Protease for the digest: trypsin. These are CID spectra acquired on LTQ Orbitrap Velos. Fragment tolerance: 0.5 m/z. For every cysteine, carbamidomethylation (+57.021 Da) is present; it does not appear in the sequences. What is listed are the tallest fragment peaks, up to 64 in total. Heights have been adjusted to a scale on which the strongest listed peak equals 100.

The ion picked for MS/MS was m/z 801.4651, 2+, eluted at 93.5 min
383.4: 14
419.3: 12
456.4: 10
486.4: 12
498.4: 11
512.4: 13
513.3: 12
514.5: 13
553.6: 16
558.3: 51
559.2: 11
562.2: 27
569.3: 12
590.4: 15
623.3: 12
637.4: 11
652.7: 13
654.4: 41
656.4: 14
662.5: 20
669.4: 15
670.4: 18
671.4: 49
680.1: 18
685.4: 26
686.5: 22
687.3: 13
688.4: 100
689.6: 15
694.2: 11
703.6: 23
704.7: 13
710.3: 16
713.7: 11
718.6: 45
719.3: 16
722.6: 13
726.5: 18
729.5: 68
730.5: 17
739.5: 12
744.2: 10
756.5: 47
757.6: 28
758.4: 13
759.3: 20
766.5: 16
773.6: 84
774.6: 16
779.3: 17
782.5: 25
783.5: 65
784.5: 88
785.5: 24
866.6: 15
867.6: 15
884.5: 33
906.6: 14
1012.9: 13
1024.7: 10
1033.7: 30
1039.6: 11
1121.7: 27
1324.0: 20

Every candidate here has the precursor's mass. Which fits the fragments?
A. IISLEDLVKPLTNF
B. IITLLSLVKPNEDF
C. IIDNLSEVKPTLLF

It's C: IIDNLSEVKPTLLF. Compare the matched b and y ions: 4 for A, 3 for B and 13 for C.

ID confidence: 99%
What each peak is: y5+ = 590.4; y6+ = 718.6; y9+ = 1033.7; y12++ = 688.4; b4+ = 456.4; b6+ = 656.4; b8+ = 884.5; b8-H2O+ = 866.6